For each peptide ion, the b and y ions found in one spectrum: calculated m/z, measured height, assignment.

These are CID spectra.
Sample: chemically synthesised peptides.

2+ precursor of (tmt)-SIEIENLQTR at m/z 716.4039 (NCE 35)
276.167,0.05 <y2>
316.180,0.03 <y5^2+>
317.202,0.34 <b1>
404.225,0.07 <y3>
430.286,0.27 <b2>
501.764,0.01 <y8^2+>
517.309,0.13 <y4>
558.306,0.08 <y9^2+>
559.329,1.00 <b3>
631.352,0.97 <y5>
672.413,0.57 <b4>
760.395,0.35 <y6>
801.456,0.89 <b5>
873.479,0.77 <y7>
915.498,0.58 <b6>
1002.521,0.57 <y8>
1028.583,0.41 <b7>
1115.605,0.41 <y9>
1156.641,0.31 <b8>
1257.689,0.19 <b9>

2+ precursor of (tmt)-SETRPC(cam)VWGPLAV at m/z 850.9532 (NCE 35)
317.202,0.03 <b1>
399.260,0.03 <y4>
446.245,0.08 <b2>
456.282,0.03 <y5>
480.742,0.02 <b6^2+>
530.276,0.03 <b7^2+>
547.292,0.02 <b3>
623.316,0.11 <b8^2+>
642.361,0.06 <y6>
651.827,0.17 <b9^2+>
692.856,0.04 <y12^2+>
700.353,0.24 <b10^2+>
703.394,0.08 <b4>
741.429,0.02 <y7>
756.895,0.84 <b11^2+>
792.414,1.00 <b12^2+>
800.446,0.02 <b5>
960.477,0.01 <b6>
998.513,0.05 <y9>
1059.545,0.08 <b7>
1154.614,0.03 <y10>
1245.625,0.10 <b8>
1255.662,0.11 <y11>
1302.646,0.08 <b9>
1384.704,0.02 <y12>

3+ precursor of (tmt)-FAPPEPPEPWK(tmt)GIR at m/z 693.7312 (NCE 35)
377.239,0.09 <b1>
448.276,0.20 <b2>
493.311,0.39 <y6^2+>
545.328,0.02 <b3>
557.832,0.03 <y7^2+>
606.359,0.04 <y8^2+>
654.885,1.00 <y9^2+>
719.406,0.01 <y10^2+>
767.933,0.03 <y11^2+>
771.424,0.53 <b5>
816.459,0.29 <y12^2+>
851.978,0.08 <y13^2+>
868.477,0.02 <b6>
953.037,0.04 <b13^2+>
985.614,0.03 <y6>
1094.572,0.06 <b8>
1211.710,0.02 <y8>
1308.763,0.02 <y9>

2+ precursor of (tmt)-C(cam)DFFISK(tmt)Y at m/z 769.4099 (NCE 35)
390.201,0.14 <b1>
505.228,0.93 <b2>
517.300,0.02 <y6^2+>
539.339,0.14 <y2>
574.813,0.02 <y7^2+>
626.371,0.45 <y3>
652.296,0.19 <b3>
678.873,1.00 <b7^2+>
739.455,0.26 <y4>
799.365,0.29 <b4>
886.524,0.23 <y5>
912.449,0.25 <b5>
999.481,0.08 <b6>
1033.592,0.73 <y6>
1148.619,0.18 <y7>

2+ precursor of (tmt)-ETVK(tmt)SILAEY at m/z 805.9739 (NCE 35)
359.213,0.05 <b1>
460.260,0.04 <b2>
502.313,0.24 <b5^2+>
559.329,0.45 <b3>
615.397,0.94 <b7^2+>
650.916,0.76 <b8^2+>
715.437,1.00 <b9^2+>
916.587,0.03 <b4>
1003.619,0.03 <b5>
1052.619,0.06 <y7>
1116.703,0.05 <b6>
1151.687,0.03 <y8>
1229.787,0.03 <b7>
1252.735,0.06 <y9>
1300.824,0.02 <b8>

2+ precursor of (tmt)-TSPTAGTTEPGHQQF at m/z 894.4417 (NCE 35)
331.218,0.01 <b1>
418.250,0.04 <b2>
559.262,0.07 <y4>
616.284,0.04 <y5>
683.844,0.20 <b12^2+>
687.387,0.06 <b5>
713.337,0.69 <y6>
729.336,0.04 <y14^2+>
744.409,0.03 <b6>
747.873,0.48 <b13^2+>
811.902,0.49 <b14^2+>
842.379,0.03 <y7>
845.457,0.09 <b7>
943.427,0.02 <y8>
946.504,0.08 <b8>
1075.547,1.00 <b9>
1101.496,0.04 <y10>
1172.600,0.04 <b10>
1229.621,0.08 <b11>
1366.680,0.12 <b12>
1370.634,0.03 <y13>
1457.666,0.01 <y14>

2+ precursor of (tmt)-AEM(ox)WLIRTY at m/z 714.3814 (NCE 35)
283.129,0.07 <y2>
301.207,0.17 <b1>
430.250,0.51 <b2>
439.230,0.22 <y3>
552.314,0.13 <y4>
564.281,0.02 <y8^2+>
573.321,0.71 <b7^2+>
577.285,0.13 <b3>
623.844,1.00 <b8^2+>
665.398,0.12 <y5>
763.365,0.15 <b4>
851.477,0.13 <y6>
876.449,0.24 <b5>
989.533,0.24 <b6>
998.513,0.18 <y7>
1127.555,0.07 <y8>

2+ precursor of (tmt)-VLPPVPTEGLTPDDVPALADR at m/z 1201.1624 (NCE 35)
442.323,0.42 <b2>
539.375,0.04 <b3>
545.304,0.01 <y5>
636.428,0.01 <b4>
642.357,0.13 <y6>
734.868,0.02 <y14^2+>
735.497,0.25 <b5>
741.425,0.63 <y7>
833.918,0.03 <y16^2+>
856.452,0.27 <y8>
931.978,0.01 <y18^2+>
933.597,0.03 <b7>
971.479,0.07 <y9>
980.505,1.00 <y19^2+>
1037.047,0.10 <y20^2+>
1062.640,0.11 <b8>
1068.532,0.24 <y10>
1119.661,0.02 <b9>
1169.580,0.15 <y11>
1232.745,0.05 <b10>
1282.664,0.02 <y12>
1333.793,0.14 <b11>
1339.685,0.17 <y13>
1468.728,0.02 <y14>
1545.873,0.15 <b13>
1569.776,0.01 <y15>
1660.900,0.30 <b14>
1666.828,0.42 <y16>
1759.968,0.09 <b15>
1765.897,0.02 <y17>
1862.949,0.07 <y18>
1960.002,0.55 <y19>

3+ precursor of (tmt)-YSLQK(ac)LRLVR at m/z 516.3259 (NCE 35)
175.119,0.19 <y1>
272.190,0.01 <y4^2+>
274.187,0.04 <y2>
328.732,0.03 <y5^2+>
387.271,0.15 <y3>
393.234,0.06 <b1>
413.785,0.01 <y6^2+>
446.260,0.18 <b5^2+>
477.814,0.03 <y7^2+>
480.266,0.20 <b2>
502.803,0.15 <b6^2+>
534.356,0.05 <y8^2+>
577.872,0.19 <y9^2+>
580.853,0.31 <b7^2+>
593.350,0.20 <b3>
637.395,0.52 <b8^2+>
686.929,1.00 <b9^2+>
721.408,0.20 <b4>
891.514,0.06 <b5>
1004.598,0.01 <b6>

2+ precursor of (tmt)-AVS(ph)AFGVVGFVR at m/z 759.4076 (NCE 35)
274.187,0.03 <y2>
301.207,0.23 <b1>
400.276,0.26 <b2>
421.256,0.04 <y3>
478.277,0.29 <y4>
559.773,0.04 <y10^2+>
567.274,0.02 <b3>
577.346,0.27 <y5>
609.308,0.02 <y11^2+>
638.311,0.05 <b4>
676.414,0.12 <y6>
733.436,0.40 <y7>
785.380,0.18 <b5>
842.401,0.10 <b6>
880.504,0.34 <y8>
941.469,0.22 <b7>
951.541,1.00 <y9>
1040.538,0.25 <b8>
1097.559,0.07 <b9>
1118.539,0.15 <y10>
1217.608,0.06 <y11>
1244.628,0.05 <b10>
1343.696,0.13 <b11>

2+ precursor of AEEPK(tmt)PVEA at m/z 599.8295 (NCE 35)
201.087,0.12 <b2>
219.098,0.03 <y2>
330.130,0.08 <b3>
386.742,0.02 <y5^2+>
415.219,0.32 <y4>
427.182,0.01 <b4>
435.268,0.47 <y6^2+>
441.250,0.02 <b6^2+>
490.784,0.32 <b7^2+>
499.790,0.30 <y7^2+>
555.306,1.00 <b8^2+>
564.311,0.11 <y8^2+>
772.477,0.02 <y5>
784.440,0.35 <b5>
869.529,0.33 <y6>
980.561,0.13 <b7>
998.572,0.03 <y7>

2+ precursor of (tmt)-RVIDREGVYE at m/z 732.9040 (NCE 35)
311.124,0.04 <y2>
386.271,0.08 <b1>
435.280,0.09 <b5^2+>
485.340,0.03 <b2>
490.738,0.02 <y8^2+>
499.801,0.14 <b6^2+>
528.312,0.07 <b7^2+>
577.846,0.09 <b8^2+>
596.256,0.01 <y5>
598.424,0.05 <b3>
659.377,0.43 <b9^2+>
713.451,1.00 <b4>
752.357,1.00 <y6>
867.384,0.04 <y7>
869.552,0.02 <b5>
980.468,0.04 <y8>
1079.537,0.14 <y9>